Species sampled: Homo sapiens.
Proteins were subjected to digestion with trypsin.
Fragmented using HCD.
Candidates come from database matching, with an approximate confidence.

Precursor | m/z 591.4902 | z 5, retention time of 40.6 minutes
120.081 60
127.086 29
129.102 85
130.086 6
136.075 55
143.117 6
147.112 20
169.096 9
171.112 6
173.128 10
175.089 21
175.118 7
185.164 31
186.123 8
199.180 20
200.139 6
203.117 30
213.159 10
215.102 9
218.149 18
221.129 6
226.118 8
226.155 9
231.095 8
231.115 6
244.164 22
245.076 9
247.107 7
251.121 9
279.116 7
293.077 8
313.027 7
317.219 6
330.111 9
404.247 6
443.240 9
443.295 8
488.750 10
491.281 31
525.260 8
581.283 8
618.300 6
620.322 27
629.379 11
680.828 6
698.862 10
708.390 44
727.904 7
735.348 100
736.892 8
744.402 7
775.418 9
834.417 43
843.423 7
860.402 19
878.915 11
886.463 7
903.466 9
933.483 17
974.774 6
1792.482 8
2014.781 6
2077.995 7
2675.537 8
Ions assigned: 147.112 [y1+ +K], 218.149 [y2+ +A], 317.219 [y3+ +V], 404.247 [y4+ +S], 491.281 [y5+ +S], 620.322 [y6+ +E], 735.348 [y7+ +D], 834.417 [y8+ +V], 933.483 [y9+ +V], 878.915 [b15++], 129.102 [y1-H2O+], 130.086 [y1-NH3+], 200.139 [a2+], 143.117 [int VA-CO], 171.112 [int VA], 215.102 [int VD], 226.155 [int KP], 231.095 [int TE], 245.076 [int DE], 251.121 [int FM-CO], 279.116 [int FM], 120.081 [Imm-F], 136.075 [Imm-Y]
Proposed peptide: (+42.01)-GKPVHHFMNTSTFTEYTVVDESSVAK
Confidence in the match: fairly high, 90%
Monoisotopic mass: 2952.3964 Da
Protein: All-trans-retinol dehydrogenase [NAD(+)] ADH7 (ADH7, P40394)
Observed mass: 2952.415 Da
Residues whose order the peaks leave open: G1-E15, Y16-T17